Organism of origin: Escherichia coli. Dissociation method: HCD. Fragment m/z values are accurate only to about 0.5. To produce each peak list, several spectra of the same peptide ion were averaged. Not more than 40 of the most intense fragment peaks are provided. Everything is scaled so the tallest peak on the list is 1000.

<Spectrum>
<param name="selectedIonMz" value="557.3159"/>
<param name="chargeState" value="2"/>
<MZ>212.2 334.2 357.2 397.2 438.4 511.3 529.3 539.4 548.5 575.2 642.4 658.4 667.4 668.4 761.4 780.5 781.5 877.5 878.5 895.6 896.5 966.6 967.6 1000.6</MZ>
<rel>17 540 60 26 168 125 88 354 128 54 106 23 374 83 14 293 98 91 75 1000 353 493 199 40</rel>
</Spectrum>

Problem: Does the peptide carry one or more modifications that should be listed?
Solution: Yes, report a heavy SILAC label on L8.

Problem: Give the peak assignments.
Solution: [(895.6, "y8"), (334.2, "b3"), (966.6, "y9"), (667.4, "y6"), (539.4, "y5"), (896.5, "y8 isotope"), (780.5, "y7"), (967.6, "b9"), (438.4, "y4"), (548.5, "precursor-H2O++"), (781.5, "y7 isotope"), (877.5, "y8-H2O"), (668.4, "y6 isotope"), (575.2, "b5"), (658.4, "b6-H2O")]

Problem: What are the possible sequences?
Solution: FADLQTAL(+6.02)TK [0.99]